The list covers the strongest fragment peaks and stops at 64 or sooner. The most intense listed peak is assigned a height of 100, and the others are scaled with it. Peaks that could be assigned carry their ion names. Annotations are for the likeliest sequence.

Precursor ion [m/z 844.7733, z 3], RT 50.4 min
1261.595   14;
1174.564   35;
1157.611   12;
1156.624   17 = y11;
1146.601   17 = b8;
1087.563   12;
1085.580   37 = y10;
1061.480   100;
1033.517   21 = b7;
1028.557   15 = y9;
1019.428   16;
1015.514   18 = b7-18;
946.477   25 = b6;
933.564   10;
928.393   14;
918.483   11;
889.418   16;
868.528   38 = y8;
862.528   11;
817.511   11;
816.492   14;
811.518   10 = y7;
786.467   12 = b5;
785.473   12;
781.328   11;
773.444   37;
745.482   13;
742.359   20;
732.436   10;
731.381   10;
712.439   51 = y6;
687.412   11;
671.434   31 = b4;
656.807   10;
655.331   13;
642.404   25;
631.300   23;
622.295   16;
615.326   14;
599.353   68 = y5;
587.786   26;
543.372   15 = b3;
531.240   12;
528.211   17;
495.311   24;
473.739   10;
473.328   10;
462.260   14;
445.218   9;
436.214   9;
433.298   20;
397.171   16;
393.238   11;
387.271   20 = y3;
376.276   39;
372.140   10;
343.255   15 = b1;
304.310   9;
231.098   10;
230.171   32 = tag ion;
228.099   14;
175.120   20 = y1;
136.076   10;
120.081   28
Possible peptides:
  [+229.1629]-LSLQN[+0.9840]C[+57.0215]SLTEAGC[+57.0215]GVLPDVLR [0.95]
Mods: a TMT 6/10/11-plex tag on the N-terminus, deamidation on N5, carbamidomethylation on C6 and carbamidomethylation on C13
Elemental formula: C104[13C]4H183N28[15N]O36S2
Monoisotopic mass: 2531.2927 Da
Share of listed intensity explained: 37%
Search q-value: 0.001
From protein: Ribonuclease inhibitor (Rnh1, P29315)
Location: 85-105
Observed mass: 2531.298 Da
Order taken from the database: S2-L3, T9-E10, P17-D18, V19-L20

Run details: Taxonomy: Rattus norvegicus. Sample details: material: adenohypophysis; multiplexed conditions: negative control and GnRH (gonadorelin) treated. The protease here was trypsin. Spectra from Q Exactive HF, fragmentation method HCD.